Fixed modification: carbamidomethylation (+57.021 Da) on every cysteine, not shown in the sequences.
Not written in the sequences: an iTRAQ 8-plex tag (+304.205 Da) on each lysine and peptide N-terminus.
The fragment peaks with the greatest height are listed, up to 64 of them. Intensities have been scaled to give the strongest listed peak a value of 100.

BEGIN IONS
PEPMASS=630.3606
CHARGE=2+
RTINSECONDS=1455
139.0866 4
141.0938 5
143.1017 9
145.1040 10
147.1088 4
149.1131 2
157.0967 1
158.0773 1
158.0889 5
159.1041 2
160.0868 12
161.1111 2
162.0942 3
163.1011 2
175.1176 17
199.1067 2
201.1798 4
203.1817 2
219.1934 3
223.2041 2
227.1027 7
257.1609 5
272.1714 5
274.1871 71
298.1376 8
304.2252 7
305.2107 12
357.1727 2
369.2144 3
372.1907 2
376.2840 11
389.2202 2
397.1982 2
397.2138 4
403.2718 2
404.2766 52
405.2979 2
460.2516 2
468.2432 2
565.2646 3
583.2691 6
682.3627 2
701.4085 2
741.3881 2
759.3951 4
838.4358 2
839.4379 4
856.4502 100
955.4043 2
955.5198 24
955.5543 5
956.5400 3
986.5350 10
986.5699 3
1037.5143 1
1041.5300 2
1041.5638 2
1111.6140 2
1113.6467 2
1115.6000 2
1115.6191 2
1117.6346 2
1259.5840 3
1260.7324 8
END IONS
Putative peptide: VPEAVADVR (0.99)
Modified residues: only the fixed ones; Chemical formula: C48[13C]7H94N15[15N]O17; Calculated monoisotopic mass: 1258.7188 Da; Precursor error: -9.6 ppm; Bonds covered: 7 of 8; Measured neutral mass: 1258.707 Da; Residues the ladder does not order: E3-A4
Interpreted peaks: 856.4502: y8, 274.1871: y2, 404.2766: b1, 175.1176: y1, 305.2107: tag ion, 376.2840: a1, 986.5350: b7, 298.1376: internal PEA, 227.1027: internal PE, 583.2691: internal PEAVAD, 257.1609: y2-NH3, 158.0889: y1-NH3, 759.3951: y7, 839.4379: y8-NH3, 372.1907: y3-NH3, 199.1067: internal PE-CO, 468.2432: internal PEAVA, 460.2516: y4, 741.3881: y7-H2O, 701.4085: b4, 838.4358: y8-H2O, 357.1727: internal AVAD, 389.2202: y3

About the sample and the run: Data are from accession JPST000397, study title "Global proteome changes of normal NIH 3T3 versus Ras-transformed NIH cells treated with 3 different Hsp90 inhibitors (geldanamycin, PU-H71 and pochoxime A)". Derived from Mus musculus. An isogenic pair of normal and Ras-transformed NIH-3T3 mouse fibroblasts was used to test how three chemically different Hsp90 inhibitors (geldanamycin, PU-H71, pochoxime A) change the proteome, and whether transformed cells are more sensitive. Cells were treated at IC25 doses or with DMSO for 24 h, and the eight conditions were multiplexed with iTRAQ 8-plex in three biological experiments, each fractionated before LC-MS/MS. Conditions of this sample: material: cultured fibroblast cells; time: 24 h treatment; medium: DMEM with 10% fetal bovine serum; mixed in run: normal NIH-3T3 and Ras-transformed NIH-3T3 cells treated with vehicle (DMSO), geldanamycin, PU-H71 or pochoxime A. Enzyme: trypsin. The experiment used TripleTOF 5600 as its mass spectrometer.